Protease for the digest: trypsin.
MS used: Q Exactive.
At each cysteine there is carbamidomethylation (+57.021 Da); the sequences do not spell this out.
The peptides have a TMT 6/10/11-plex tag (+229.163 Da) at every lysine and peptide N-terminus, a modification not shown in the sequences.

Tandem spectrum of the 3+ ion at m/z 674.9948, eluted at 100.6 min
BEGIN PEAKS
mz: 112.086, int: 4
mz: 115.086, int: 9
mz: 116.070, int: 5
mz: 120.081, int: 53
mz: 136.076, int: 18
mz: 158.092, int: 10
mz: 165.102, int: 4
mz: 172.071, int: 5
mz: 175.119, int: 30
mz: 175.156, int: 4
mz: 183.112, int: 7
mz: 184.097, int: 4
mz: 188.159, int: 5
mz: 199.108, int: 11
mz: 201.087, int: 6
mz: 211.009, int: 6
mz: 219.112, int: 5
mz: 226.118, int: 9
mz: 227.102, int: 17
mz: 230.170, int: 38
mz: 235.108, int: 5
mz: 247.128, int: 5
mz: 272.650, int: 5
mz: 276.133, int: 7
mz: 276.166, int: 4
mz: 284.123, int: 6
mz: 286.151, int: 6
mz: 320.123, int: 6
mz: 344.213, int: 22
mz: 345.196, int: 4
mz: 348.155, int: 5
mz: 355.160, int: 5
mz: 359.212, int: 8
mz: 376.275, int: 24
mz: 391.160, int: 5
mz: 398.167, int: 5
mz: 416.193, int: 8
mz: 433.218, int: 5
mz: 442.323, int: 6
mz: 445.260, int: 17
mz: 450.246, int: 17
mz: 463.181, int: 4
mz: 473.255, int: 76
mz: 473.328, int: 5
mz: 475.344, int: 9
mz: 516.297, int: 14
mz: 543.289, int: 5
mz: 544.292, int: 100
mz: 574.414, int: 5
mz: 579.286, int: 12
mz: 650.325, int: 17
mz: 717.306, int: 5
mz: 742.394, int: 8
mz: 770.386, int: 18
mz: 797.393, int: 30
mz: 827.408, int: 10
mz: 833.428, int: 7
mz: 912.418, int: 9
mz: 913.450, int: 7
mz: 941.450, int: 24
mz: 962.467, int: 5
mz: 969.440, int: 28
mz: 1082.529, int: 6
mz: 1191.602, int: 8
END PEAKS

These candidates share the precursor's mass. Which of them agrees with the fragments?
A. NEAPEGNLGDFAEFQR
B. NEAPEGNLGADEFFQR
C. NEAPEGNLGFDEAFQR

Choose A, NEAPEGNLGDFAEFQR.

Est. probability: 99%
Annotated peaks: y1 = 175.119; y3 = 450.246; y4 = 579.286; y5 = 650.325; y6 = 797.393; y7 = 912.418; y8 = 969.440; y9 = 1082.529; b1 = 344.213; b2 = 473.255; b3 = 544.292; b5 = 770.386; b6 = 827.408; b7 = 941.450; y1-NH3 = 158.092; y2-NH3 = 286.151; y3-NH3 = 433.218; a2 = 445.260; a3 = 516.297; a5 = 742.394; a7 = 913.450; internal GN = 172.071; internal PE-CO = 199.108; internal EA = 201.087; internal FA = 219.112; internal PE = 227.102; internal FQ = 276.133; internal PEG = 284.123; internal GDF = 320.123; internal FAE = 348.155; internal APEG = 355.160; internal GDFA = 391.160; internal PEGN = 398.167; internal DFAE = 463.181; Imm-R-NH3 = 112.086; Imm-F = 120.081; cleaved tag = 230.170